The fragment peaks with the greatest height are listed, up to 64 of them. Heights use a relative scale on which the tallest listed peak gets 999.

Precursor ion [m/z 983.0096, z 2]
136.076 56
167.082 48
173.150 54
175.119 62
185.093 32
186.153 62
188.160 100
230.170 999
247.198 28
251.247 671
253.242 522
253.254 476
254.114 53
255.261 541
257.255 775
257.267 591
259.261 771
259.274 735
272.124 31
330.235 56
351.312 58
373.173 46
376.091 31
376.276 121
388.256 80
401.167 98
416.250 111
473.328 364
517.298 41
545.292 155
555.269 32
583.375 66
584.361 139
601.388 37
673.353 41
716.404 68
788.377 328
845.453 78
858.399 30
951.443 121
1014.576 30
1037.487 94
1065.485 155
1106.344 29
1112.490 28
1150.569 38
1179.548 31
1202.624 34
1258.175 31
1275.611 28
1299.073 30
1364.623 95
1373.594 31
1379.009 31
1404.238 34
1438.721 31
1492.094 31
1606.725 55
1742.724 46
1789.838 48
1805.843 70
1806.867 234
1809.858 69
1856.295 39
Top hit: (+229.16)-WEQDYNLADQPK(+229.16), high, 99%
PTMs: a TMT 6/10/11-plex tag on the N-terminus and a TMT 6/10/11-plex tag on K12
Mass error: +0.1 ppm
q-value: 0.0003
From protein: Anoctamin (MGAL_10B007630, A0A8B6D6T7)
Residues: 714-725
Taxon: Mytilus galloprovincialis
Order taken from the database: L7-D9
Peak labels:
| m/z | ion |
|---|---|
| 136.076 | Imm-Y |
| 230.170 | tag ion |
| 376.276 | y1 |
| 388.256 | a1 |
| 416.250 | b1 |
| 473.328 | y2 |
| 517.298 | a2 |
| 545.292 | b2 |
| 583.375 | y3-H2O |
| 584.361 | y3-NH3 |
| 601.388 | y3 |
| 673.353 | b3 |
| 788.377 | b4 |
| 951.443 | b5 |
| 1014.576 | y7 |
| 1037.487 | a6 |
| 1065.485 | b6 |
| 1364.623 | b9 |

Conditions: Species of origin: Mytilus galloprovincialis. Conditions of this sample: material: oocytes; multiplexed conditions: seawater control, DMSO 1.5 M, ethylene glycol 1.5 M, each cryoprotectant with flash freezing or monitored slow freezing; fraction: 3. Peptides were produced with trypsin as the protease. Data were collected on LTQ Orbitrap Elite.